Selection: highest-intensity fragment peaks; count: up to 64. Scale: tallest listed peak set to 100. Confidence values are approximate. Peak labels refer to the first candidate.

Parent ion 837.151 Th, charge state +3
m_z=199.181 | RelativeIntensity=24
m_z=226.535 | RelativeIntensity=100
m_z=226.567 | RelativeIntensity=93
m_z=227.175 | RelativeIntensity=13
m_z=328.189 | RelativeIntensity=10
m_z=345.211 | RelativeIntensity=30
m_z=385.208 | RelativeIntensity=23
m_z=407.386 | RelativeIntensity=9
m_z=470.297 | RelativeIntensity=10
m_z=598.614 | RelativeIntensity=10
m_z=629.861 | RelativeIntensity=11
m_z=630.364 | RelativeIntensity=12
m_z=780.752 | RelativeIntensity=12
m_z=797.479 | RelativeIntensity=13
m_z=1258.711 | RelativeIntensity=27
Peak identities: y3+ +PTK (345.211) | y7+ (797.479) | y11+ (1258.711) | y11++ (629.861) | b2+ +LL (227.175) | y3-NH3+ (328.189) | a2+ (199.181) | internal LGDV (385.208) | y11++ M+1 (630.364)
Sequence: LLGDVIISQGGVVPHINPELLPTK (0.60)

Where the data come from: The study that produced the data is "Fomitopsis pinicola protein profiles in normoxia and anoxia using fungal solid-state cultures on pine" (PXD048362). Material from Fomitopsis pinicola was analysed. Cleavage enzyme: trypsin. Acquisition instrument: Orbitrap Exploris 480.